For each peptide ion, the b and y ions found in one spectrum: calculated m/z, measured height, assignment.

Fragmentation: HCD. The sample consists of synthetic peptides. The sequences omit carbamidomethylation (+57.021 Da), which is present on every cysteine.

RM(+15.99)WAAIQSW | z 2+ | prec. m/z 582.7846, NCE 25
mz 205.097 intens 53 (y1)
mz 281.134 intens 2 (b4 2+)
mz 292.129 intens 96 (y2)
mz 304.144 intens 2 (b2)
mz 316.652 intens 4 (b5 2+)
mz 373.194 intens 10 (b6 2+)
mz 420.188 intens 14 (y3)
mz 437.224 intens 9 (b7 2+)
mz 480.740 intens 16 (b8 2+)
mz 490.223 intens 2 (b3)
mz 533.272 intens 4 (y4)
mz 561.260 intens 10 (b4)
mz 604.309 intens 2 (y5)
mz 632.297 intens 46 (b5)
mz 745.381 intens 78 (b6)
mz 873.440 intens 100 (b7)
mz 960.472 intens 48 (b8)

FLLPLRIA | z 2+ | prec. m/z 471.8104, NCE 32
mz 261.160 intens 40 (b2)
mz 285.192 intens 17 (y5 2+)
mz 341.734 intens 5 (y6 2+)
mz 359.240 intens 2 (y3)
mz 374.244 intens 1 (b3)
mz 471.297 intens 2 (b4)
mz 472.324 intens 7 (y4)
mz 569.377 intens 100 (y5)
mz 682.461 intens 51 (y6)
mz 795.545 intens 6 (y7)

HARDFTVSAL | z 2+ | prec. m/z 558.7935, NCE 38
mz 132.102 intens 68 (y1)
mz 203.139 intens 44 (y2)
mz 209.103 intens 15 (b2)
mz 290.171 intens 6 (y3)
mz 314.154 intens 19 (b5 2+)
mz 364.677 intens 100 (b6 2+)
mz 414.212 intens 36 (b7 2+)
mz 457.728 intens 44 (b8 2+)
mz 480.231 intens 25 (b4)
mz 493.246 intens 5 (b9 2+)
mz 627.300 intens 19 (b5)
mz 728.347 intens 72 (b6)
mz 827.416 intens 29 (b7)
mz 908.484 intens 5 (y8)
mz 914.448 intens 21 (b8)
mz 979.521 intens 12 (y9)
mz 985.485 intens 9 (b9)

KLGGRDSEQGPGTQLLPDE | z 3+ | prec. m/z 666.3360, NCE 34
mz 148.060 intens 20 (y1)
mz 263.087 intens 23 (y2)
mz 360.140 intens 100 (y3)
mz 473.224 intens 6 (y4)
mz 563.286 intens 4 (b11 2+)
mz 591.797 intens 7 (b12 2+)
mz 627.357 intens 4 (b6)
mz 706.350 intens 37 (b14 2+)
mz 762.892 intens 17 (b15 2+)
mz 819.434 intens 11 (b16 2+)
mz 843.432 intens 7 (b8)
mz 971.490 intens 8 (b9)
mz 1028.512 intens 6 (b10)
mz 1154.569 intens 4 (y11)
mz 1283.634 intens 5 (b13)

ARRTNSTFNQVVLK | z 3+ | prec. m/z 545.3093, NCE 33
mz 147.113 intens 36 (y1)
mz 260.197 intens 27 (y2)
mz 359.265 intens 8 (y3)
mz 394.212 intens 8 (b7 2+)
mz 458.334 intens 1 (y4)
mz 467.746 intens 13 (b8 2+)
mz 524.768 intens 29 (b9 2+)
mz 588.797 intens 100 (b10 2+)
mz 638.331 intens 72 (b11 2+)
mz 687.865 intens 53 (b12 2+)
mz 700.435 intens 2 (y6)
mz 744.408 intens 12 (b13 2+)
mz 847.504 intens 1 (y7)

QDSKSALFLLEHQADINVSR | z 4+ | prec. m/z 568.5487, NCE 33
mz 175.119 intens 31 (y1)
mz 244.093 intens 10 (b2)
mz 262.151 intens 46 (y2)
mz 352.190 intens 5 (y6 2+)
mz 361.219 intens 48 (y3)
mz 457.242 intens 5 (b12 3+)
mz 459.220 intens 4 (b4)
mz 475.262 intens 96 (y4)
mz 520.268 intens 89 (y9 2+)
mz 546.252 intens 4 (b5)
mz 584.789 intens 30 (y10 2+)
mz 588.346 intens 63 (y5)
mz 617.289 intens 12 (b6)
mz 641.331 intens 78 (y11 2+)
mz 685.359 intens 18 (b12 2+)
mz 697.873 intens 93 (y12 2+)
mz 703.373 intens 50 (y6)
mz 730.373 intens 18 (b7)
mz 771.407 intens 61 (y13 2+)
mz 774.410 intens 100 (y7)
mz 827.949 intens 9 (y14 2+)
mz 842.420 intens 18 (b15 2+)
mz 863.468 intens 10 (y15 2+)
mz 877.441 intens 12 (b8)
mz 902.469 intens 79 (y8)
mz 906.984 intens 13 (y16 2+)
mz 1039.528 intens 38 (y9)
mz 1168.571 intens 16 (y10)
mz 1281.655 intens 5 (y11)